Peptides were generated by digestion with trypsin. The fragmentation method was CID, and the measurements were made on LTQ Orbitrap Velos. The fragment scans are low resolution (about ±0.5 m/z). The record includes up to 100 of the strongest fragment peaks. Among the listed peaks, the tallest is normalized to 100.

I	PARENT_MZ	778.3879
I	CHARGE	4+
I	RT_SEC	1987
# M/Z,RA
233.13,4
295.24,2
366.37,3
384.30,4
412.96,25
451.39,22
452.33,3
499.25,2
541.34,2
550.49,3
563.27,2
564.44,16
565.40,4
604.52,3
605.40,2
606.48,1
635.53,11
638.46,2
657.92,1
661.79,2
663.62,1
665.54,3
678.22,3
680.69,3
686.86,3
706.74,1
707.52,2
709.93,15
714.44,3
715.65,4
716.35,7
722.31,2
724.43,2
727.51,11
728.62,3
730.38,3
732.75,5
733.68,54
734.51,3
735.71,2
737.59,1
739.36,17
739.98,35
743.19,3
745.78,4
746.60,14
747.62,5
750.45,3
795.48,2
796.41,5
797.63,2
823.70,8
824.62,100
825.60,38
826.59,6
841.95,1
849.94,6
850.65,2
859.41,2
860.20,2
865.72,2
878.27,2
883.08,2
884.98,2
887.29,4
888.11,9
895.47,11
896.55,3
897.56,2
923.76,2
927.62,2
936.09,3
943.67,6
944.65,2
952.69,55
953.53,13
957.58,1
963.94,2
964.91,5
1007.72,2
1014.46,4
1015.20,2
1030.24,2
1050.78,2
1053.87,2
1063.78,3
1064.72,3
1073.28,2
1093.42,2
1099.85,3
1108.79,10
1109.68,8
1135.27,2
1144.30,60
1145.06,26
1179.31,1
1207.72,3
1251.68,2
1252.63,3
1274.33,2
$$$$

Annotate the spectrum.
451.39 y1 +K[+304.2054] | 564.44 y2 +L | 727.51 y3 +Y | 824.62 y4 +P | 412.96 y4++ | 1207.72 y9 | 746.60 b9++ | 859.41 b11++ +PE | 952.69 b13++ +AD | 635.53 b13+++ | 1108.79 b17++ | 739.36 b17+++ | 1144.30 b18++ +A | 452.33 y1 13C | 565.40 y2 13C | 728.62 y3 13C | 825.60 y4 13C

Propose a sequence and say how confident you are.
[+304.2054]-YC[+57.0215]RPESQEHPEADPGSAAPYLK[+304.2054], 0.99

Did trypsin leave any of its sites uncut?
Zero missed sites.

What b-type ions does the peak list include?
b9, b11, b13, b17 and b18.